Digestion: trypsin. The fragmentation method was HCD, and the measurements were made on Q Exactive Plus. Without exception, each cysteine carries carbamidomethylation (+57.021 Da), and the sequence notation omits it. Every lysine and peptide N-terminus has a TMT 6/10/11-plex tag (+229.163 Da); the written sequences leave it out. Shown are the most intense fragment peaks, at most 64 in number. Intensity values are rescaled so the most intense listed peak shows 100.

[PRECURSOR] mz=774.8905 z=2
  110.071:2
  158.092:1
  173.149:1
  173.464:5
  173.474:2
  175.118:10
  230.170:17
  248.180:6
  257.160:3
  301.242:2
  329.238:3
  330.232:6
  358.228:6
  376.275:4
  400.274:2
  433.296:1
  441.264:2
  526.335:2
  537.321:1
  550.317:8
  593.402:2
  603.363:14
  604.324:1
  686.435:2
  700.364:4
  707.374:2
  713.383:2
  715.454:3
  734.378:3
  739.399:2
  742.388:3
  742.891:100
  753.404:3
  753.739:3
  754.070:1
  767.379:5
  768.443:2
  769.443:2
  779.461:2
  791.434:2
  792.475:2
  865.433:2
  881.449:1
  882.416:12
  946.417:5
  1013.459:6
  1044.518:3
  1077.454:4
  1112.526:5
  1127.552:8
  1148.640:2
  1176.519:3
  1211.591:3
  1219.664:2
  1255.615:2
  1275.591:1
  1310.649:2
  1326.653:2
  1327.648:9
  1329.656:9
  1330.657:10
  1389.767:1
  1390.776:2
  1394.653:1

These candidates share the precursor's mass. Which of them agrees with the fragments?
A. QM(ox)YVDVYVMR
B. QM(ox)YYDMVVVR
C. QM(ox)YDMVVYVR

B, peptide QM(ox)YYDMVVVR. Match counts for b and y ions: 5 for A, 9 for B and 7 for C.

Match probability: 0.99
Explained peaks: 175.12 (y1), 603.36 (y5), 881.45 (y7), 1044.52 (y8), 358.23 (b1), 946.42 (b5), 1077.45 (b6), 1176.52 (b7), 1275.59 (b8), 158.09 (y1-NH3), 257.16 (y2-NH3), 1127.55 (y9-CH4SO), 441.26 (b2-CH4SO), 604.32 (b3-CH4SO), 882.42 (b5-CH4SO), 1013.46 (b6-CH4SO), 1112.53 (b7-CH4SO), 1211.59 (b8-CH4SO), 330.23 (a1), 742.89 (p-CH4SO(2+)), 230.17 (whole tag)